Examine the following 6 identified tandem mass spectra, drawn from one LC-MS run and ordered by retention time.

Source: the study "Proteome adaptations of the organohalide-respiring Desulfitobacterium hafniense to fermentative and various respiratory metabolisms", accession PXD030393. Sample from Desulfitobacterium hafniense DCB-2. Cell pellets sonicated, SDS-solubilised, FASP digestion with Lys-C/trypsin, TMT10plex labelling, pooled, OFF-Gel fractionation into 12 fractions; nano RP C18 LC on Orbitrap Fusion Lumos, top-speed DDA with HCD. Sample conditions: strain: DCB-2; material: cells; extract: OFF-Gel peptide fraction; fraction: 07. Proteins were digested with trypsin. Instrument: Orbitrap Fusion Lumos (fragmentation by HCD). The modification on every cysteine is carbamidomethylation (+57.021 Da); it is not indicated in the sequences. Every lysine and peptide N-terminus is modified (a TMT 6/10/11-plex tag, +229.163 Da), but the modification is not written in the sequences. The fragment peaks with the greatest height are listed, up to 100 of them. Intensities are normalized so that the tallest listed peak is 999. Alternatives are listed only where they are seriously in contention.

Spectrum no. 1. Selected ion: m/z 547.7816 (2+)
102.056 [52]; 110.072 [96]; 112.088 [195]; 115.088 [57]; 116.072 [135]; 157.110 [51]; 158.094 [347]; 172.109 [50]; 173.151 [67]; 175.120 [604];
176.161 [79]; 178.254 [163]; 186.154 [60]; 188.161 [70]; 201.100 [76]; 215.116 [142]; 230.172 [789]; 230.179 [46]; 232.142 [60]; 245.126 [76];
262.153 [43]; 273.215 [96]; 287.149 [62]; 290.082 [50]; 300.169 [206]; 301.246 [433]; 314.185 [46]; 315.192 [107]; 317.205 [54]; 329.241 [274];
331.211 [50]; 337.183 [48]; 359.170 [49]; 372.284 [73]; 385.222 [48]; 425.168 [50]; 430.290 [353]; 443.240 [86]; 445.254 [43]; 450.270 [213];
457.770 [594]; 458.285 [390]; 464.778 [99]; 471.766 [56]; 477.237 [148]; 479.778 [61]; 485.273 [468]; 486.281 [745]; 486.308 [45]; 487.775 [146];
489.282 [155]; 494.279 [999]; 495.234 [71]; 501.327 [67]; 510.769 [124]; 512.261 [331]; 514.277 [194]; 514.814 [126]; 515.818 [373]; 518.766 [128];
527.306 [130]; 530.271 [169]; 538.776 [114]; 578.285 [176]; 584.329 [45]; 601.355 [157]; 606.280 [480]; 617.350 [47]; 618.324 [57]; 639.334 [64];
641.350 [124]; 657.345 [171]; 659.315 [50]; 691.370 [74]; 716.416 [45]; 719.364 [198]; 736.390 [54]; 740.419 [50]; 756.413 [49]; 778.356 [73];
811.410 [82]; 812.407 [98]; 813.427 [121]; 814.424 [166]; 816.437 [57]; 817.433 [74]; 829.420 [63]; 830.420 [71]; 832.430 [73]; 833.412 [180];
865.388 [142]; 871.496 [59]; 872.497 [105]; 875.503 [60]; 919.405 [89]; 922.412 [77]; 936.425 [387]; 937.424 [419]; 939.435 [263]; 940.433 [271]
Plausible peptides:
* SCELNSR	0.99
Protein match: Lipid II isoglutaminyl synthase (glutamine-hydrolyzing) subunit MurT (murT, B8G283); Measured neutral mass: 1093.549 Da
Peaks accounted for: 175.120 = y(1), 262.153 = y(2), 489.282 = y(4), 618.324 = y(5), 778.356 = y(6), 317.205 = b(1), 477.237 = b(2), 606.280 = b(3), 719.364 = b(4), 833.412 = b(5), 157.110 = y(1)-H2O, 158.094 = y(1)-NH3, 245.126 = y(2)-NH3, 359.170 = y(3)-NH3, 578.285 = a(3), 691.370 = a(4), 538.776 = p-H2O^2, 102.056 = imm. E, 112.088 = imm. R-NH3, 230.172 = cleaved tag

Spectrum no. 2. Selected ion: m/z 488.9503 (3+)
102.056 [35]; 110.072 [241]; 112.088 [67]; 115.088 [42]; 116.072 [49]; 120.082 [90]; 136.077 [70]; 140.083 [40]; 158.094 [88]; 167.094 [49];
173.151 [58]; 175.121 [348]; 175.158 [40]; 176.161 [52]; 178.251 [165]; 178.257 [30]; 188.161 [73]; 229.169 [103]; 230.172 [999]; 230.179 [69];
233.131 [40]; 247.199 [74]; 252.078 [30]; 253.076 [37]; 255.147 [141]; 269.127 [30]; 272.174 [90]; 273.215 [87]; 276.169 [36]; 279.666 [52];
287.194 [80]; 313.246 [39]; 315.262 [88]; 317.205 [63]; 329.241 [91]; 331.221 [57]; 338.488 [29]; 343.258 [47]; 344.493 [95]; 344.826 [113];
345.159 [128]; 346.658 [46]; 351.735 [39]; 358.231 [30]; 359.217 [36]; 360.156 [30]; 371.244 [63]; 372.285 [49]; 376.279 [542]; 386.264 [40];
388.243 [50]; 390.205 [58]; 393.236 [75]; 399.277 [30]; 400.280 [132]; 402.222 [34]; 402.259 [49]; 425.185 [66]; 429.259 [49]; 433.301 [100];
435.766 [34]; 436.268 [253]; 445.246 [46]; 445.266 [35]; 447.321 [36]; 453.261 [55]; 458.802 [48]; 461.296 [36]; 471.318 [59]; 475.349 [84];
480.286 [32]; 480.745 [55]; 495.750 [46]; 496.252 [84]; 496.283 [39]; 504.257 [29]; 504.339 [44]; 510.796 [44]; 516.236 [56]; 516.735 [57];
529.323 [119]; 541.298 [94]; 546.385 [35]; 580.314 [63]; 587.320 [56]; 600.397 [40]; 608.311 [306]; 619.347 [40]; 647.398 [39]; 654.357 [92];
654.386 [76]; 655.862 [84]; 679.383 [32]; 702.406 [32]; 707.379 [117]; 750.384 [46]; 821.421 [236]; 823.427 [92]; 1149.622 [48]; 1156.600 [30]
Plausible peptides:
* GDRPYGDVK	0.90
Protein match: Lipid II flippase Amj (amj, B8G196); Measured neutral mass: 1463.829 Da
Peaks accounted for: 376.279 = y(1), 475.349 = y(2), 647.398 = y(4), 287.194 = b(1), 402.222 = b(2), 279.666 = b(3)^2, 495.750 = b(7)^2, 541.298 = b(3)-NH3, 112.088 = imm. R-NH3, 136.077 = imm. Y, 230.172 = cleaved tag

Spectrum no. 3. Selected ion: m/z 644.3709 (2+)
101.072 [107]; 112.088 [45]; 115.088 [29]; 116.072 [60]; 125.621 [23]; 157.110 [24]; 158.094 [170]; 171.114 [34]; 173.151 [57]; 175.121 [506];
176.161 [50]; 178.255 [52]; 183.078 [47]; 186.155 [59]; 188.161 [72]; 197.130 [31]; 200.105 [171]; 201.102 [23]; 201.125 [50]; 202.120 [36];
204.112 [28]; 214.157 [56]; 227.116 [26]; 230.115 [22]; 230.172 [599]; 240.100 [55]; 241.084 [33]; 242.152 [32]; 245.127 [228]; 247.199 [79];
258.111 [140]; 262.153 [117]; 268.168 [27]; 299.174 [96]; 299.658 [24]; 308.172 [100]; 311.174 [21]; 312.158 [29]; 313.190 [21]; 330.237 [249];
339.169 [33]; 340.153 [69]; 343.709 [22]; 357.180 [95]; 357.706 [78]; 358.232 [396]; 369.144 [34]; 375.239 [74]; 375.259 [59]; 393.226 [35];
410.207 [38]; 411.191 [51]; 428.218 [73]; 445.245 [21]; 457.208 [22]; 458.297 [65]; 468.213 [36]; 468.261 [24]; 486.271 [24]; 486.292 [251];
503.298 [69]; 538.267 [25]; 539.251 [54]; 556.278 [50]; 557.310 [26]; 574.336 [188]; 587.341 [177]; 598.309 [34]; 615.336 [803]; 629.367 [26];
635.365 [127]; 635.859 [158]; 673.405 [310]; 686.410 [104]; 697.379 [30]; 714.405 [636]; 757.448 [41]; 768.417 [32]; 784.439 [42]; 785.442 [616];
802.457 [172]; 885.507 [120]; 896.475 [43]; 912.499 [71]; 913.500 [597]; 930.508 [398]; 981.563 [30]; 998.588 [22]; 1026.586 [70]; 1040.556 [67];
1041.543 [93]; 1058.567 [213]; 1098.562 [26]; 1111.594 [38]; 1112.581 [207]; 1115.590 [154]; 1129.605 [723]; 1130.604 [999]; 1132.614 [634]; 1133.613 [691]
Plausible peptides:
* QQEVAQISR	0.99
Protein match: Replicative DNA helicase (Dhaf_4929, B8G0I7); Measured neutral mass: 1286.727 Da
Peaks accounted for: 175.121 = y(1), 262.153 = y(2), 375.239 = y(3), 503.298 = y(4), 574.336 = y(5), 673.405 = y(6), 802.457 = y(7), 930.508 = y(8), 358.232 = b(1), 486.292 = b(2), 615.336 = b(3), 714.405 = b(4), 785.442 = b(5), 913.500 = b(6), 1026.586 = b(7), 157.110 = y(1)-H2O, 158.094 = y(1)-NH3, 245.127 = y(2)-NH3, 486.271 = y(4)-NH3, 557.310 = y(5)-NH3, 784.439 = y(7)-H2O, 912.499 = y(8)-H2O, 598.309 = b(3)-NH3, 697.379 = b(4)-NH3, 768.417 = b(5)-NH3, 896.475 = b(6)-NH3, 330.237 = a(1), 458.297 = a(2), 587.341 = a(3), 686.410 = a(4), 757.448 = a(5), 885.507 = a(6), 998.588 = a(7), 635.365 = p-H2O^2, 635.859 = p-NH3^2, 171.114 = internal-VA, 200.105 = internal-AQ, 201.125 = internal-IS, 214.157 = internal-QI-CO, 230.115 = internal-QE-CO, 240.100 = internal-QE-H2O, 242.152 = internal-QI, 258.111 = internal-QE, 299.174 = internal-VAQ, 313.190 = internal-AQI, 339.169 = internal-QEV-H2O, 357.180 = internal-QEV, 428.218 = internal-QEVA, 101.072 = imm. Q, 112.088 = imm. R-NH3, 230.172 = cleaved tag

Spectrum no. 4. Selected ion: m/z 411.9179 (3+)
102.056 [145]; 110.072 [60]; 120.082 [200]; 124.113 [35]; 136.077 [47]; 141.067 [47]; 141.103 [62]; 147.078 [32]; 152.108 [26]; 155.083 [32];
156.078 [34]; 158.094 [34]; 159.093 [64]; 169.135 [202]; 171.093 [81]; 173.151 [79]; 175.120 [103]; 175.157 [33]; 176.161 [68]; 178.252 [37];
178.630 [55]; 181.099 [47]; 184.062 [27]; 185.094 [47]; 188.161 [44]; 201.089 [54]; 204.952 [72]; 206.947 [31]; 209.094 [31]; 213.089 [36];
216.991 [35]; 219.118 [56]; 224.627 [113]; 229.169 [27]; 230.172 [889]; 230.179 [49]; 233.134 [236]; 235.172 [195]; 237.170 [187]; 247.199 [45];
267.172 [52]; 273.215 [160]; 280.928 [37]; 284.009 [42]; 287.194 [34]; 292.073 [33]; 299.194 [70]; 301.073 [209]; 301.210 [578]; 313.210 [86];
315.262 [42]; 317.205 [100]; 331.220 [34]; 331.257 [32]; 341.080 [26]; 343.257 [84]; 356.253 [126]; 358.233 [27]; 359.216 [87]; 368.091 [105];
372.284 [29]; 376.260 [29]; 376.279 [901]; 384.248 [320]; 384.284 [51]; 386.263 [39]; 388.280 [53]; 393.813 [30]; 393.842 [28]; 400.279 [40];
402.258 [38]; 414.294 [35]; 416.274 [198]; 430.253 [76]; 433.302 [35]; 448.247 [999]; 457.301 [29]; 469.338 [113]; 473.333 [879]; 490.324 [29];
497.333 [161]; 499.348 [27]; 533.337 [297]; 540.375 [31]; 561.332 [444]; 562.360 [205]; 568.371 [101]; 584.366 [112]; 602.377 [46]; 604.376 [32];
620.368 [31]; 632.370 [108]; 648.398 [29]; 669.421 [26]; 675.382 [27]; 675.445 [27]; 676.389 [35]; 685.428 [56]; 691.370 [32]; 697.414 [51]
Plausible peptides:
* AM(ox)IAEPK	0.99
Protein match: D-alanine--D-alanyl carrier protein ligase (dltA, B8FZF0); Measured neutral mass: 1232.732 Da
Peaks accounted for: 376.279 = y(1), 473.333 = y(2), 237.170 = y(2)^2, 602.377 = y(3), 301.210 = b(1), 448.247 = b(2), 561.332 = b(3), 632.370 = b(4), 584.366 = y(3)-H2O, 384.248 = b(2)-CH4SO, 497.333 = b(3)-CH4SO, 568.371 = b(4)-CH4SO, 697.414 = b(5)-CH4SO, 273.215 = a(1), 533.337 = a(3), 604.376 = a(4), 201.089 = internal-AE, 102.056 = imm. E, 230.172 = cleaved tag

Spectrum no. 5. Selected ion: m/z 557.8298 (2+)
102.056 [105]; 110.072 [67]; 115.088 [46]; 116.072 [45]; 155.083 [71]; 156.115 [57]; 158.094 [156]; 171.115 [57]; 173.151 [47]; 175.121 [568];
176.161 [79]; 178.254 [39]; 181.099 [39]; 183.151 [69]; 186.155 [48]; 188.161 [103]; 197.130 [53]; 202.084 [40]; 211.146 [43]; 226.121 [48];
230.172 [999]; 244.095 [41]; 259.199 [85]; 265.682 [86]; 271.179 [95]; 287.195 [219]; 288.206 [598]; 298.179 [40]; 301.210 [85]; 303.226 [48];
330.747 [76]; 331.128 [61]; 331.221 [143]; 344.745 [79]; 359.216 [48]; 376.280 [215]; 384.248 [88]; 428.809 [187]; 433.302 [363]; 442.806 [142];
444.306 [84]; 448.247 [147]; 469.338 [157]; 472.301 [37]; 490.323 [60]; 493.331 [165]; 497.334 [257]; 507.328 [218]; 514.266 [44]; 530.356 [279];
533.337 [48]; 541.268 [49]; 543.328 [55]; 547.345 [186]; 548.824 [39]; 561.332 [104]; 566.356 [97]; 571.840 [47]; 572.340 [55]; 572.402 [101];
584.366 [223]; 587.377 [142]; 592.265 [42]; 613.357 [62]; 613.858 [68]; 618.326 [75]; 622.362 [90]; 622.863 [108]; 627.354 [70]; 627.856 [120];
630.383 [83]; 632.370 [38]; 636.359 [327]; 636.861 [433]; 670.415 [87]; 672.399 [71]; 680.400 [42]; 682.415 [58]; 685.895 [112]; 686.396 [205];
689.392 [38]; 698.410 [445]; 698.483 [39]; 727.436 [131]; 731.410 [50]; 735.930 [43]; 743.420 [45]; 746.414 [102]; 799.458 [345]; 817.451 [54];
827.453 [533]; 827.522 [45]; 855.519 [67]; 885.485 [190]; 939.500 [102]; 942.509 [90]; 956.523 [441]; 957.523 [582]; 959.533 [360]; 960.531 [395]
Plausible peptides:
* GPLSNELR	0.99
Protein match: Peptidase U62 modulator of DNA gyrase (Dhaf_4087, B8FT80); Measured neutral mass: 1113.645 Da
Peaks accounted for: 175.121 = y(1), 288.206 = y(2), 618.326 = y(5), 731.410 = y(6), 287.195 = b(1), 384.248 = b(2), 497.334 = b(3), 584.366 = b(4), 698.410 = b(5), 827.453 = b(6), 158.094 = y(1)-NH3, 271.179 = y(2)-NH3, 514.266 = y(4)-NH3, 566.356 = b(4)-H2O, 680.400 = b(5)-H2O, 259.199 = a(1), 469.338 = a(3), 670.415 = a(5), 799.458 = a(6), 548.824 = p-H2O^2, 298.179 = internal-PLS, 331.128 = internal-SNE, 541.268 = internal-PLSNE, 102.056 = imm. E, 230.172 = cleaved tag

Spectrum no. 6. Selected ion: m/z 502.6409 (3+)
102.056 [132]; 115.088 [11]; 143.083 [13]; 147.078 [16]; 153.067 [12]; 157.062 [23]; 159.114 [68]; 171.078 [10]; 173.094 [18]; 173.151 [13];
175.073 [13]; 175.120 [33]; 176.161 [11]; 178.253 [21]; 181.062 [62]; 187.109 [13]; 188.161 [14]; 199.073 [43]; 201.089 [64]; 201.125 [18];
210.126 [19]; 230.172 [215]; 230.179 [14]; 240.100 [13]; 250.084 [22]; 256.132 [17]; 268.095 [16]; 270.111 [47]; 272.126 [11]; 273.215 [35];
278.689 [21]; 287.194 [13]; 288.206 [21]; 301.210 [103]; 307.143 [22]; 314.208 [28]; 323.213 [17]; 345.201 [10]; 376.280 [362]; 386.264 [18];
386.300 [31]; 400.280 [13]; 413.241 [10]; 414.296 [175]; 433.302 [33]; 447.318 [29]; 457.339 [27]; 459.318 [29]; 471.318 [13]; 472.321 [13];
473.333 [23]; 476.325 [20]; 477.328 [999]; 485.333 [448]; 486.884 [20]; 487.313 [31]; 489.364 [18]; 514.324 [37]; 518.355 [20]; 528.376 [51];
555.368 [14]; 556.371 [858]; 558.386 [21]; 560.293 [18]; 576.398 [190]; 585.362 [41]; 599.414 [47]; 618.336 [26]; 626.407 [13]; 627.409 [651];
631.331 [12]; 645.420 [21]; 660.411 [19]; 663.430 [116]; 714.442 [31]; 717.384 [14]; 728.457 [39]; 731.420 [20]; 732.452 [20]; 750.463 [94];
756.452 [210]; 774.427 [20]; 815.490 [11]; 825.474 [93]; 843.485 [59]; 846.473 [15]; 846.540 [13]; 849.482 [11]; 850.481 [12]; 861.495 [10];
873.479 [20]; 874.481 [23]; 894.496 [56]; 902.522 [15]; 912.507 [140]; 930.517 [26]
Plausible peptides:
* ALAAAESSVTK	0.99
Protein match: ATP-dependent DNA helicase (Dhaf_1514, B8FP41); Measured neutral mass: 1504.901 Da
Peaks accounted for: 376.280 = y(1), 477.328 = y(2), 576.398 = y(3), 663.430 = y(4), 750.463 = y(5), 301.210 = b(1), 414.296 = b(2), 485.333 = b(3), 556.371 = b(4), 627.409 = b(5), 756.452 = b(6), 843.485 = b(7), 930.517 = b(8), 459.318 = y(2)-H2O, 558.386 = y(3)-H2O, 645.420 = y(4)-H2O, 323.213 = y(4)-H2O^2, 732.452 = y(5)-H2O, 861.495 = y(6)-H2O, 825.474 = b(7)-H2O, 912.507 = b(8)-H2O, 273.215 = a(1), 386.300 = a(2), 457.339 = a(3), 528.376 = a(4), 599.414 = a(5), 728.457 = a(6), 815.490 = a(7), 902.522 = a(8), 115.088 = internal-AA-CO, 143.083 = internal-AA, 147.078 = internal-SS-CO, 157.062 = internal-SS-H2O, 159.114 = internal-SV-CO, 173.094 = internal-AE-CO, 175.073 = internal-SS, 187.109 = internal-SV, 201.089 = internal-AE, 201.125 = internal-VT, 272.126 = internal-AAE, 102.056 = imm. E, 230.172 = cleaved tag